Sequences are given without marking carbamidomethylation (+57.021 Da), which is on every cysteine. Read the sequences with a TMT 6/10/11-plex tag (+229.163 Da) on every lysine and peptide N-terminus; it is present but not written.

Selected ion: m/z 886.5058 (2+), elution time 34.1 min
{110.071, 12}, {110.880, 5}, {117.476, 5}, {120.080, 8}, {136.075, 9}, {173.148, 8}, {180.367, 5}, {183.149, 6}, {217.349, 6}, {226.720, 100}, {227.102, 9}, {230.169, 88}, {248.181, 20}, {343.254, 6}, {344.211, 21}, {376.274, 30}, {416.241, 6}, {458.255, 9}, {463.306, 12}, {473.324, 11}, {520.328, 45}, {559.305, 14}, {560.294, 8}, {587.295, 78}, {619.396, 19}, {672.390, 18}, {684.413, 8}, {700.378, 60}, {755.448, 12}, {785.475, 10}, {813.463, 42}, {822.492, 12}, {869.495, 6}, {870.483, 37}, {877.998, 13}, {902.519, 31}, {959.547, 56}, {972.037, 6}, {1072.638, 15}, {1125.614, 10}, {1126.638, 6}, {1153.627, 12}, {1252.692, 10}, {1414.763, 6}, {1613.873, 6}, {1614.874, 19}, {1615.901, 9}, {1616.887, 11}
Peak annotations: 376.274 -> y1; 463.306 -> y2; 520.328 -> y3; 619.396 -> y4; 902.519 -> y6; 959.547 -> y7; 1072.638 -> y8; 344.211 -> b1; 458.255 -> b2; 587.295 -> b3; 700.378 -> b4; 813.463 -> b5; 870.483 -> b6; 1153.627 -> b8; 1252.692 -> b9; 559.305 -> a3; 672.390 -> a4; 785.475 -> a5; 1125.614 -> a8; 877.998 -> parent-NH3 2+; 230.169 -> cleaved tag
Shortlist:
1. NNELLGPWVGSK (99%)
Modified residues: only the fixed ones
Theoretical neutral mass: 1771.0034 Da
Precursor error: -3.6 ppm
Bonds covered: 10 of 11
Neutral mass: 1770.997 Da
Residues the ladder does not order: P7-W8

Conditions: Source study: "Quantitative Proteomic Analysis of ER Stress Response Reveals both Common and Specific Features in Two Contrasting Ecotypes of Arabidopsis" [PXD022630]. The sample under study is from Arabidopsis thaliana. Sample conditions: material: whole seedlings. Proteins were cut into peptides with trypsin. Acquisition: HCD on Q Exactive.